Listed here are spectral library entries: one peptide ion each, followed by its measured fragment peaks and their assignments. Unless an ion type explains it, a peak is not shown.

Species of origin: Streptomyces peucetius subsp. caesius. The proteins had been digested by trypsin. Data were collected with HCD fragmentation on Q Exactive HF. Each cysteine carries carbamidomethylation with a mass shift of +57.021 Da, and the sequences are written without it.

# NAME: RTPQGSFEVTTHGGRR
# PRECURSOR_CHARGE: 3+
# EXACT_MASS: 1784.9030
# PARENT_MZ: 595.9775
[157.109,368] (y1-H2O)
[175.119,981] (y1)
[283.151,110] (y5-NH3(2+))
[291.664,217] (y5(2+))
[342.189,220] (y6(2+))
[428.236,248] (y4-NH3)
[442.248,225] (y8(2+))
[445.263,291] (y4)
[483.266,125] (b4)
[565.296,170] (y5-NH3)
[582.318,152] (y5)
[589.972,536] (p-H2O(3+))
[590.301,999] (p-NH3(3+))
[609.317,147] (b6-H2O)
[627.319,246] (b6)
[683.364,154] (y6)
[764.887,246] (y14(2+))
[767.390,143] (y7-NH3)
[774.385,135] (b7)
[806.406,292] (b15(2+))
[815.408,406] (y15(2+))
[903.429,707] (b8)
[1002.499,168] (b9)
Confidence: 0.99

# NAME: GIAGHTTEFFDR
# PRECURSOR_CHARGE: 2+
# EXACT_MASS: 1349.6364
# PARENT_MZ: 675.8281
[102.056,126] (Imm-E)
[110.072,575] (Imm-H)
[120.081,250] (Imm-F)
[143.118,609] (a2)
[158.093,216] (y1-NH3)
[171.113,268] (b2)
[175.119,999] (y1)
[195.088,158] (int(GH))
[436.232,134] (b5)
[517.741,179] (y8-H2O(2+))
[518.243,204] (y8-H2O(2+) 13C)
[581.769,158] (y10-H2O(2+))
[584.286,181] (y4)
[713.331,147] (y5)
[814.376,303] (y6)
[915.423,525] (y7)
[1180.553,206] (y10)
Confidence: 0.99

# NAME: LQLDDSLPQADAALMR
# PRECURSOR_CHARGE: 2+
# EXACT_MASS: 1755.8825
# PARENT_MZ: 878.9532
[175.119,98] (y1)
[187.072,42] (int(AD))
[225.123,97] (b2-NH3)
[226.121,37] (int(PQ))
[242.150,331] (b2)
[431.179,50] (int(LDDS))
[561.317,202] (y5)
[747.379,46] (y7)
[955.466,35] (y9-NH3)
[972.494,999] (y9)
[1085.572,74] (y10)
[1172.613,100] (y11)
[1287.639,64] (y12)
[1402.665,108] (y13)
[1515.745,141] (y14)
Confidence: 0.99

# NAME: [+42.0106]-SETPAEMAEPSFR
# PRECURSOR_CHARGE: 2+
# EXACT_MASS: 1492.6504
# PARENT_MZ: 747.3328
[120.081,408] (Imm-F)
[130.050,259] (b1)
[141.102,303] (int(PA-CO))
[169.097,382] (int(PA))
[175.119,449] (y1)
[185.092,192] (int(PS))
[241.082,561] (b2-H2O)
[259.093,134] (b2)
[298.140,506] (int(PAE))
[342.131,117] (b3-H2O)
[360.139,122] (b3)
[429.179,97] (int(PAEM))
[489.244,103] (y4-NH3)
[506.274,999] (y4)
[629.265,108] (int(PAEMAE))
[635.314,172] (y5)
[706.352,344] (y6)
[837.390,376] (y7)
[966.437,339] (y8)
[1037.475,256] (y9)
[1134.525,859] (y10)
Confidence: 0.99